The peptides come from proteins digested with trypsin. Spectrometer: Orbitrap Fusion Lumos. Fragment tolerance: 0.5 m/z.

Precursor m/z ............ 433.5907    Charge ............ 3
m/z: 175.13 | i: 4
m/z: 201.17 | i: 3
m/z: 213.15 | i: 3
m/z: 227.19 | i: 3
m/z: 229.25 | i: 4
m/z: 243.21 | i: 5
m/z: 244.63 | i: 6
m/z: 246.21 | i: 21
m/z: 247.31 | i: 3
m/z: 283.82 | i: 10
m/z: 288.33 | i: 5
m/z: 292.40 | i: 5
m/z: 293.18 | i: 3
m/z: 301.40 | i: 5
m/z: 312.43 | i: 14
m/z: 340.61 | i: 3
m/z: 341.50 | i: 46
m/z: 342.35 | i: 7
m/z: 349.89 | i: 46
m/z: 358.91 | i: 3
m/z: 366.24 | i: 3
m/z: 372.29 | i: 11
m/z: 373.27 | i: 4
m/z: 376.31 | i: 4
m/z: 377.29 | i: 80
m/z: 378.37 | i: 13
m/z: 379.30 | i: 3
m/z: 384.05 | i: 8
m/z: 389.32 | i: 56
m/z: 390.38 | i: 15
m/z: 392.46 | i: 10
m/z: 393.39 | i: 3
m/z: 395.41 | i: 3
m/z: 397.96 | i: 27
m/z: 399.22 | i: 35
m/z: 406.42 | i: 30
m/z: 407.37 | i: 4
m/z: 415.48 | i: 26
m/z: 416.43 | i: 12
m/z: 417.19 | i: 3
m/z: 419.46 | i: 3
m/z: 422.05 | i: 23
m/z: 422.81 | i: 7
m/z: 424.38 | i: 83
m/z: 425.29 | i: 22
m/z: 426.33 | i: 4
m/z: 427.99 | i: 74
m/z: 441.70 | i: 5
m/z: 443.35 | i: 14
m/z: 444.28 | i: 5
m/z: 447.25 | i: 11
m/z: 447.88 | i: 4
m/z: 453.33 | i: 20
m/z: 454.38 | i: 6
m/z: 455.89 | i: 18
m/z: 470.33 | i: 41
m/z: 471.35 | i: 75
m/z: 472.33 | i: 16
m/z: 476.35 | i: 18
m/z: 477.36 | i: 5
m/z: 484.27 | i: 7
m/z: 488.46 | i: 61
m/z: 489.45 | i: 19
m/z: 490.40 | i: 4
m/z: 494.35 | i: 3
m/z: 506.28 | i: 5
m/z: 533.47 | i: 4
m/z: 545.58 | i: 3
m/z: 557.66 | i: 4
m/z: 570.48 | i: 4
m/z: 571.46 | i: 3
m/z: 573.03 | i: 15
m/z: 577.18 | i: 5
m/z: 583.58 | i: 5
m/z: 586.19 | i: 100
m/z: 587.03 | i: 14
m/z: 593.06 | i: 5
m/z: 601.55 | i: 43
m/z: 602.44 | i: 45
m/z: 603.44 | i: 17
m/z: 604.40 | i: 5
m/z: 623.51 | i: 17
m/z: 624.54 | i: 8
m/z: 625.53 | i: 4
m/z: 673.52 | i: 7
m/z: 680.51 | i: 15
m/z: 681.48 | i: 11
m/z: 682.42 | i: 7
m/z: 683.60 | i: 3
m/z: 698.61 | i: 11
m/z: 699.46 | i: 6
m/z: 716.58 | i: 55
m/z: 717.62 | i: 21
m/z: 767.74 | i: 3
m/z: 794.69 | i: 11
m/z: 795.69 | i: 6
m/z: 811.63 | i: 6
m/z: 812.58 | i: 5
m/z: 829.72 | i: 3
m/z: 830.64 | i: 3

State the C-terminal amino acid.
R, arginine.

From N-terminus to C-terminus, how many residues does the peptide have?
Its length is 11 residues.

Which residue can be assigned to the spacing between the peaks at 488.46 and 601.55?
Gap: 113.09 | Match: leucine or isoleucine (L/I) | Residue mass: 113.08

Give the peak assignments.
586.19 is y10(2+), 427.99 is precursor-H2O(3+), 488.46 is y4, 389.32 is y3, 716.58 is y6, 349.89 is b6(2+), 601.55 is y5, 470.33 is b4, 406.42 is b7(2+) or y7-H2O(2+), 415.48 is y7(2+), 717.62 is y6 M+1, 453.33 is b4-NH3, 489.45 is y4 M+1, 455.89 is b8(2+), 680.51 is b6-H2O, 390.38 is y3 M+1, 372.29 is y9(3+) or y3-NH3, 698.61 is b6 or y6-H2O, 454.38 is b4-NH3 M+1, 288.33 is y2, 829.72 is y7

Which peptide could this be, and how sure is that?
KGFHIDIVTLR [99%]

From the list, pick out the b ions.
b4, b6 and b8.

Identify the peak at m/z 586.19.
m/z 586.19 is labelled y10(2+), which refers to the last 10 residues (GFHIDIVTLR), charge 2+.